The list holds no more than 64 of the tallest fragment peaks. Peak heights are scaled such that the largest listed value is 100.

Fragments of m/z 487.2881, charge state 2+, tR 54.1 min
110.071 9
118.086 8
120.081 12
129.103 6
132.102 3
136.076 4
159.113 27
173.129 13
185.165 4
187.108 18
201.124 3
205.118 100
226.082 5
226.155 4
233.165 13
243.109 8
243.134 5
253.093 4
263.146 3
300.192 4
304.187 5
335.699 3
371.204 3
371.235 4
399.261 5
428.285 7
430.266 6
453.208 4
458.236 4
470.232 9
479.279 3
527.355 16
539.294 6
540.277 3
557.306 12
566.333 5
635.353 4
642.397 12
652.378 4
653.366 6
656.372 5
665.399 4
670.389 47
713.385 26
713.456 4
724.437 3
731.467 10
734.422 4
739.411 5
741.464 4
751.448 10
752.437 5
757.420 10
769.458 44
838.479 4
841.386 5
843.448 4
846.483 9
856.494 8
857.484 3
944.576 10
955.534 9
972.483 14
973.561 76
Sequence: NQKSVLVSV [near certain]
Mods: none
Share of listed intensity explained: 51%
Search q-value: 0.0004
From protein: Tripartite motif-containing protein 16 (TRIM16, O95361)
Protein's organism: Homo sapiens
Measured neutral mass: 972.562 Da
Assignments: 118.086: y1, 187.108: y2-H2O, 205.118: y2, 226.082: b2-NH3, 243.109: b2, 300.192: internal SVL, 304.187: y3, 335.699: b6^2+, 371.204: b3, 399.261: y4-H2O, 428.285: internal KSVL, 430.266: y8^2+, 458.236: b4, 539.294: b5-H2O, 540.277: b5-NH3, 557.306: b5, 642.397: a6, 652.378: b6-H2O, 653.366: b6-NH3, 670.389: b6, 713.456: y7-H2O, 731.467: y7, 741.464: a7, 751.448: b7-H2O, 752.437: b7-NH3, 769.458: b7, 838.479: b8-H2O, 856.494: b8

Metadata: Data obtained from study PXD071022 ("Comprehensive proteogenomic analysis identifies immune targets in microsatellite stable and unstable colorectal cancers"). The material is from Homo sapiens. Sample details: material: primary tumor tissue (colon); clinical group: colorectal adenocarcinoma; extract: HLA class I peptides (W6/32 immunoprecipitation). Enzyme field: none; sample not digested. The mass spectrometer was Orbitrap Ascend.